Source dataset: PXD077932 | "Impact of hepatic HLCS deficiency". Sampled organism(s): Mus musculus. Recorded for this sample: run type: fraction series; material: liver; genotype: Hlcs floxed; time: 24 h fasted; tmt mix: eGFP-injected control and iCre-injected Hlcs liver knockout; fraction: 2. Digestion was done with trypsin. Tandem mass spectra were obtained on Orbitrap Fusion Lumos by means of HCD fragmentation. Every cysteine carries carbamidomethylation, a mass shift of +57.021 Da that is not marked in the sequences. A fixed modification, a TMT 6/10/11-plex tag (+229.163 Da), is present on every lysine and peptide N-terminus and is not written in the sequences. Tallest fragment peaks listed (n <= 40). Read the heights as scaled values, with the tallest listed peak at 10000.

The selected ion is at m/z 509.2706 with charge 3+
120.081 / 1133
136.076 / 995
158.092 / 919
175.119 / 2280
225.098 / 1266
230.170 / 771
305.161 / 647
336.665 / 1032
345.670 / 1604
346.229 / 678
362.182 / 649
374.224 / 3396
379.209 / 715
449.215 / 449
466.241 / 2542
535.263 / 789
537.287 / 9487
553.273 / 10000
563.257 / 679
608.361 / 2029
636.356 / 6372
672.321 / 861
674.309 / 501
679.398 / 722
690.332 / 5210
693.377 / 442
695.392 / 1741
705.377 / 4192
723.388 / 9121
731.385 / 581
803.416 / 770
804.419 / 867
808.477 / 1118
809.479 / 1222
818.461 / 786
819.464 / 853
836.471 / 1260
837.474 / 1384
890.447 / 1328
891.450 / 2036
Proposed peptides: {"GSYVSIHSSGFR": 0.99}
Modifications: only the fixed ones
Precursor mass error: +0.8 ppm
Explained intensity: 89%
Backbone bonds with an ion: 9 of 11
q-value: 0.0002
Measured neutral mass: 1524.790 Da
Residues whose order the peaks leave open: G1-S2, G10-F11
Fragment annotation: imm(F) 120.08, imm(Y) 136.08, y1-NH3 158.09, y1 175.12, HS internal 225.10, whole tag 230.17, y2-NH3 305.16, y6-H2O^2+ 336.67, y6^2+ 345.67, a2 346.23, y3-NH3 362.18, b2 374.22, y3 379.21, y4-NH3 449.22, y4 466.24, y5-H2O 535.26, b3 537.29, y5 553.27, a4 608.36, b4 636.36, y6-H2O 672.32, y6 690.33, a5 695.39, b5-H2O 705.38, b5 723.39, y7 803.42, a6 808.48, b6-H2O 818.46, b6 836.47, y8 890.45